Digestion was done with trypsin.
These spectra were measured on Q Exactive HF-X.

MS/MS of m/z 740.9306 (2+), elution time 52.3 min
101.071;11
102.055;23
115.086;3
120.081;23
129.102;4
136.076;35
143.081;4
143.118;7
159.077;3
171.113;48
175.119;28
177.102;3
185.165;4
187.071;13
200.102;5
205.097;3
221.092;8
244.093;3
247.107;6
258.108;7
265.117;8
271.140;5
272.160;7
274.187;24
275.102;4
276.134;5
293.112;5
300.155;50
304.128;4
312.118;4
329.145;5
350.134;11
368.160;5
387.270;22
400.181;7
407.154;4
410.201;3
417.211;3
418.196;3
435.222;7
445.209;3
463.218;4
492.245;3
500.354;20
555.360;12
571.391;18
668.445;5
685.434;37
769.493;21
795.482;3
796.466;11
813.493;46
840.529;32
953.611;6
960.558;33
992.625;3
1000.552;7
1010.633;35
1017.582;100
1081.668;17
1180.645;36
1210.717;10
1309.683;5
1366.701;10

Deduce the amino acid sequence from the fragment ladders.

The precursor is at m/z 740.9306, its charge is 2+, and its neutral mass is 1479.847 Da.

y ions read from the C-terminal end; the starting point is water plus a proton (19.018):
y1 175.119: +156.101 = R
y2 274.187: +99.068 = V
y3 387.270: +113.083 = L/I
y5 555.360: +168.090 = a mass that would fit A + P
y6 668.445: +113.085 = L/I
y7 769.493: +101.048 = T
y8 840.529: +71.036 = A
y9 953.611: +113.082 = L/I
y10 1010.633: +57.022 = G
y11 1081.668: +71.035 = A
y12 1210.717: +129.049 = E
Remaining mass between the last y ion and MH+: 270.14 = a mass that would fit N + R

Here is the b series, read from the N-terminus and starting from a proton (1.007):
b2 143.081: +142.074 = tentatively A + A
b3 271.140: +128.059 = Q
b4 400.181: +129.041 = E

Partial sequence: (142.074 Da)QEAGLATL(168.090 Da)LVR. Each L may be isoleucine.

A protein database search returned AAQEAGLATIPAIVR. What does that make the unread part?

AA weighs 142.074, for the gap of 142.074.
PA weighs 168.090, for the gap of 168.090.
The whole peptide comes to 1479.841 Da, against 1479.847 measured.

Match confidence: 0.99
Fragment annotation:
immonium Q 101.071
immonium E 102.055
a2+ 115.086
b2+ 143.081
y1+ 175.119
internal EAG 258.108
b3+ 271.140
y2+ 274.187
internal AQE 329.145
y3+ 387.270
b4+ 400.181
y5+ 555.360
y6+ 668.445
y7+ 769.493
y8+ 840.529
y9+ 953.611
y10-H2O+ 992.625
y10+ 1010.633
y11+ 1081.668
y12+ 1210.717
Further peaks fit a co-eluting peptide: LGEYGFQNALIVR, charge 2, m/z 740.40; its peaks: b2+ 171.113, b3+ 300.155, b4+ 463.218, y4+ 500.354, y5+ 571.391, y6+ 685.434, y7+ 813.493, y8+ 960.558, y9+ 1017.582, y10+ 1180.645, y11+ 1309.683, y12+ 1366.701